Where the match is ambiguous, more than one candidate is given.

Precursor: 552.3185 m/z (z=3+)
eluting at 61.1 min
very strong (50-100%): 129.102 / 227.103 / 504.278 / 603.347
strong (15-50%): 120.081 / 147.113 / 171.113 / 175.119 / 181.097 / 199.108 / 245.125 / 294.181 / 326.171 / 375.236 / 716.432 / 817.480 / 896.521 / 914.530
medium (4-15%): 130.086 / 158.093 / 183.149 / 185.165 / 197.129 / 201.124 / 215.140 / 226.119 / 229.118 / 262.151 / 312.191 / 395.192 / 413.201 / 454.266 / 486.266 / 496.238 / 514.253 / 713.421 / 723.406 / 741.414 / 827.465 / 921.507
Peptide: KVPQ(deam)VSTPTLVEISR
Probability correct: 95%
Lower-ranked matches: none in contention
Formula: C73H127N19O24
Monoisotopic mass: 1653.9301 Da
Precursor mass error: +2.1 ppm
Bond coverage: 9 of 14
Order not fixed by the main ion series: K1-Q4, V5-T7
Peaks accounted for: 158.09 is y1-NH3, 171.11 is int(TP-CO), 175.12 is y1, 181.10 is int(TP-H2O), 197.13 is int(VP), 199.11 is int(TP), 201.12 is int(IS), 215.14 is int(TL), 227.10 is int(PQ(deam)), 229.12 is int(Q(deam)V), 245.13 is y2-NH3, 262.15 is y2, 294.18 is int(PTL-H2O), 312.19 is int(PTL), 326.17 is int(VPQ(deam)), 375.24 is y3, 413.20 is int(PQ(deam)VS), 454.27 is b4, 486.27 is y4-H2O, 504.28 is y4, 514.25 is int(PQ(deam)VST), 603.35 is y5, 713.42 is a7, 716.43 is y6, 723.41 is b7-H2O, 741.41 is b7, 817.48 is y7, 896.52 is y8-H2O, 914.53 is y8, 921.51 is b9-H2O

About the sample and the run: The proteins underwent trypsin digestion. Mass spectrometer Q Exactive, fragmentation HCD.